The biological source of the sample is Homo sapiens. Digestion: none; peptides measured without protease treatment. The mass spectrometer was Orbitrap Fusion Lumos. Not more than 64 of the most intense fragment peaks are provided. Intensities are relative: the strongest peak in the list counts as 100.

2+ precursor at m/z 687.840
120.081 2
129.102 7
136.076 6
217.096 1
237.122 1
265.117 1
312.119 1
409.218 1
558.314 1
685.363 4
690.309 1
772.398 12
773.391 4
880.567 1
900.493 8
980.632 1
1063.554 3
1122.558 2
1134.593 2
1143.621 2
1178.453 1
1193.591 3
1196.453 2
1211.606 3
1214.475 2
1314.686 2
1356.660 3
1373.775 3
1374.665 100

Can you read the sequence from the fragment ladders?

The neutral mass of the precursor (m/z 687.840, 2+) is 1373.665 Da.

y ions in order from the C-terminus, measured from water plus a proton (19.018):
y 409.218: +390.200 = a stretch of undetermined residues
y 685.363: +276.145 = maybe L/I + Y; order not shown
y 772.398: +87.035 = S
y 900.493: +128.095 = K
y 1063.554: +163.061 = Y
y 1134.593: +71.039 = A
End of the y ladder to MH+: 240.08 = maybe C + H; order not shown

b series (read from the N-terminus; start 1.007, a proton):
b 312.119: +311.112 = a stretch of undetermined residues
b 690.309: +378.190 = a stretch of undetermined residues
b 1122.558: +432.249 = a stretch of undetermined residues
b 1193.591: +71.033 = A
From the final b ion to the full peptide (MH+, water subtracted): 163.07 = Y

From b 1122.558, y 409.218 and the neutral mass: 156.10 = R

That gives <gap 240.08>AYKS<gap 276.145>RAY; these steps do not settle the rest.

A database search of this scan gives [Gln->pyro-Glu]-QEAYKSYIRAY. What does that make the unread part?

[Gln->pyro-Glu]-QE weighs 240.075, for the gap of 240.08.
YI weighs 276.147, for the gap of 276.145.
The peptide's calculated mass is 1373.662 Da.

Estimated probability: 0.99
Peak identities: 136.076 = imm(Y) | 312.119 = b3 | 409.218 = y3 | 685.363 = y5 | 690.309 = b6 | 772.398 = y6 | 900.493 = y7 | 1063.554 = y8 | 1122.558 = b9 | 1134.593 = y9 | 1193.591 = b10 | 1374.665 = precursor